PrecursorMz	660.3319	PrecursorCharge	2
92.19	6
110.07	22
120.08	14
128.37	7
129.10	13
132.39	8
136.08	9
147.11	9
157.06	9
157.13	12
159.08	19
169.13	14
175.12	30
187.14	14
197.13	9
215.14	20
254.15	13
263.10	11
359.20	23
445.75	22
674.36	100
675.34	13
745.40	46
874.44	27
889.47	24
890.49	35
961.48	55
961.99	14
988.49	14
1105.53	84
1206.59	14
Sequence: LTGSSEAPAFPSR
Confidence: almost certain
Lower-ranked matches: none
Modifications: none
Chemical formula: C57H90N16O20
Bonds covered: 7 of 12
Organism: Toxoplasma gondii
Stretches of unproven order: G3-S5, P8-F10, P11-S12
Labelled peaks: {"immonium F": 120.08, "internal TG": 159.08, "y1": 175.12, "a2": 187.14, "b2-H2O": 197.13, "b2": 215.14, "b3-H2O": 254.15, "y3": 359.20, "y6": 674.36, "y7": 745.40, "y8": 874.44, "b10": 961.48, "y11": 1105.53, "y12": 1206.59}

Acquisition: The sample derives from Toxoplasma gondii ME49. Conditions of this sample: strain: ME49; extract: in-gel tryptic digest. The enzyme used for digestion was trypsin. For these measurements the instrument was Orbitrap Eclipse.